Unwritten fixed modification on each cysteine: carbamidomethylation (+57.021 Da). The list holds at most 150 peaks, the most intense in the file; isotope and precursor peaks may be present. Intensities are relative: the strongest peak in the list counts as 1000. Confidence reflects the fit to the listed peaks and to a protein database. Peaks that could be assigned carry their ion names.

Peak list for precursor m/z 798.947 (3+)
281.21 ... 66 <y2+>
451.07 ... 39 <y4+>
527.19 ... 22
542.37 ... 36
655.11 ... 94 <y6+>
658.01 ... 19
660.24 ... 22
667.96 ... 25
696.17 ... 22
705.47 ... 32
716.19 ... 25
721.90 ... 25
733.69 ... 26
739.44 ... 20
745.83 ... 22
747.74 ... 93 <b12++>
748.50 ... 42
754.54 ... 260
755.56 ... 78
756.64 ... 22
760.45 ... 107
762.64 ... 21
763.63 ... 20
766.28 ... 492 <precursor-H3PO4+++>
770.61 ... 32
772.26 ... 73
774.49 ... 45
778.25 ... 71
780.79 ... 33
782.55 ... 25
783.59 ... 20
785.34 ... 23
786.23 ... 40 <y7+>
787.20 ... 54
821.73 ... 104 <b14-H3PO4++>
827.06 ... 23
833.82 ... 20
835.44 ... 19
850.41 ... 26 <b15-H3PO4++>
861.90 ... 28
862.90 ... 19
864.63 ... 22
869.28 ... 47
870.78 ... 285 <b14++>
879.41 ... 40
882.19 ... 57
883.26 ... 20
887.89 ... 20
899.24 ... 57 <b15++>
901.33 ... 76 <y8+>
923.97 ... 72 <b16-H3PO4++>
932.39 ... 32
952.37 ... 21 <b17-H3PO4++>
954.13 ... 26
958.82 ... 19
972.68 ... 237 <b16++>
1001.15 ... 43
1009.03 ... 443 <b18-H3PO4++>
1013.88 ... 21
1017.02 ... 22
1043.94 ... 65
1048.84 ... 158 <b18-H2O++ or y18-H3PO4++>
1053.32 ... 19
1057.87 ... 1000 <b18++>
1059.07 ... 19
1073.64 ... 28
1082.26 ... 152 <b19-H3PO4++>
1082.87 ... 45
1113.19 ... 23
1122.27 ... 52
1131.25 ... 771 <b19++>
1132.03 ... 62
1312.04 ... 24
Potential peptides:
  AEAKEES(ph)EES(ph)DEDMGFGLFD, 0.99
PTMs: phosphorylation on S7 and phosphorylation on S10; Elemental formula: C93H137N21O47P2S; Calculated mass: 2393.8172 Da; Intensity explained: 67%; Bonds covered: 7 of 19; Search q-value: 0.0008; From protein: Large ribosomal subunit protein uL10 (Rplp0, P14869); Protein positions: 298-317; Precursor neutral mass: 2393.819 Da

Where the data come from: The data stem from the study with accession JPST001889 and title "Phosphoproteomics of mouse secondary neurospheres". The sample originates from Mus musculus. Sample conditions: material: secondary neurospheres (neural stem cells). The enzyme used for digestion was trypsin. Note that the instrument was LTQ Orbitrap. Fragment masses are of low resolution, good to about 0.5 m/z.